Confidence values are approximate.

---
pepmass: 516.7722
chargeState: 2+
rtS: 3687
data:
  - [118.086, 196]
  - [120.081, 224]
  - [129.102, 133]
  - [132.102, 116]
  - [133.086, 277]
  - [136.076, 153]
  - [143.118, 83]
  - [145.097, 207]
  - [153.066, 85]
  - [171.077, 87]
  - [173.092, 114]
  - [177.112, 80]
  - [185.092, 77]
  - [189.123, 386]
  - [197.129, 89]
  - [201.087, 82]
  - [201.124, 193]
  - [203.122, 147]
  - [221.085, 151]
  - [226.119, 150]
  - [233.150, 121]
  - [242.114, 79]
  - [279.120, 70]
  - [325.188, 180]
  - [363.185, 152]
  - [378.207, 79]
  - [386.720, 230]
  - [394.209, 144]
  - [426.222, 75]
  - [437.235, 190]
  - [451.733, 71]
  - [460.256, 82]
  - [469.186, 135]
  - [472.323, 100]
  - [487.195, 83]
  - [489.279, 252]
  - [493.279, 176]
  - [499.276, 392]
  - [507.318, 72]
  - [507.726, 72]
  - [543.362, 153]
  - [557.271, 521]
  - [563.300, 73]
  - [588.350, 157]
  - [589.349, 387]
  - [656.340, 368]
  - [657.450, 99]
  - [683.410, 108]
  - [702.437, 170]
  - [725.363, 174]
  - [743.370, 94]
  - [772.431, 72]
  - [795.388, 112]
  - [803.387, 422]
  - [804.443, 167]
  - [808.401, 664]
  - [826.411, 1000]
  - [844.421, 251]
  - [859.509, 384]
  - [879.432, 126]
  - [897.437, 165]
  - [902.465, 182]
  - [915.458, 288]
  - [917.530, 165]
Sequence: YPAPQVSTAV
P(correct): 98%
Other possibilities: nothing close
Modifications: none
Elemental formula: C47H73N11O15
Calculated mass: 1031.5288 Da
Precursor mass error: +1.1 ppm
Share of listed intensity explained: 33%
Backbone bonds with an ion: 5 of 9
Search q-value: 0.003
Measured neutral mass: 1031.530 Da
Fragment ions: y1 +V 118.086; y2 +A 189.123; b5 557.271; b6 +V 656.340; b7 +S 743.370; b8 +T 844.421; b9 +A 915.458; b7-H2O 725.363; b8-H2O 826.411; int. PQV 325.188; int. PAPQ 394.209; int. PAPQV 493.279; imm. Y 136.076

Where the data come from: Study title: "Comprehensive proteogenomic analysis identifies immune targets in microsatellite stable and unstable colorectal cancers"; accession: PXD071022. Derived from Homo sapiens. Conditions of this sample: material: primary tumor tissue (colon); clinical group: colorectal adenocarcinoma; extract: HLA class I peptides (W6/32 immunoprecipitation). Protease treatment was omitted before the peptides were measured. Acquisition was done on Orbitrap Ascend.